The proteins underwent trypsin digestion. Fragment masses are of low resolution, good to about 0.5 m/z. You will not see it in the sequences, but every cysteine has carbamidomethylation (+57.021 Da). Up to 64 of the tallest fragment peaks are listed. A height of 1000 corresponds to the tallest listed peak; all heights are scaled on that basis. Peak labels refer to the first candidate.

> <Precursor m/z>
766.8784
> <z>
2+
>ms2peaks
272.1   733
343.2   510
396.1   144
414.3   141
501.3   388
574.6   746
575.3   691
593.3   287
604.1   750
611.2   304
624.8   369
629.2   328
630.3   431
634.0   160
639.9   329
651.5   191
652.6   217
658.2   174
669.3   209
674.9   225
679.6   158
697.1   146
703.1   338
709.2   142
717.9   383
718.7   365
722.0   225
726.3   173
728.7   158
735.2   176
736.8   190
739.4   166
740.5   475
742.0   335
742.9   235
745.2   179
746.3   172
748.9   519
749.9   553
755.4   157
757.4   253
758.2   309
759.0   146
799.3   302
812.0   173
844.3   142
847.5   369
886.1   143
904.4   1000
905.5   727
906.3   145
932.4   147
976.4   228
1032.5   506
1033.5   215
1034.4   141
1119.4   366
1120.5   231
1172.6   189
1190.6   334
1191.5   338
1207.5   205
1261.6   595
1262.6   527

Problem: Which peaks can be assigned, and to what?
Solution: 272.1 y2 +PR, 343.2 y3 +A, 847.5 y8, 904.4 y9 +G, 1032.5 y11 +GA, 604.1 y13++ +SS, 674.9 y15++ +AA, 757.4 b10, 1190.6 b14, 1261.6 b15 +A, 739.4 b10-H2O, 1172.6 b14-H2O, 414.3 y4 or b5, 501.3 y5 or b6, 629.2 y6 or b8, 1119.4 y12 or b13, 758.2 p-H2O++, 905.5 y9 isotope, 1033.5 y11 isotope, 1262.6 b15 isotope

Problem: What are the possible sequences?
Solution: LAAASSGAGAM(+15.99)QSAAPR, firm

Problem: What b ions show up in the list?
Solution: b10, b14 and b15.

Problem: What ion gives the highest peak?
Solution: The ion observed at m/z 904.4 is y9. It represents the last 9 residues (GAMQSAAPR), charge 1+.

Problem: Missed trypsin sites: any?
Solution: Zero missed sites.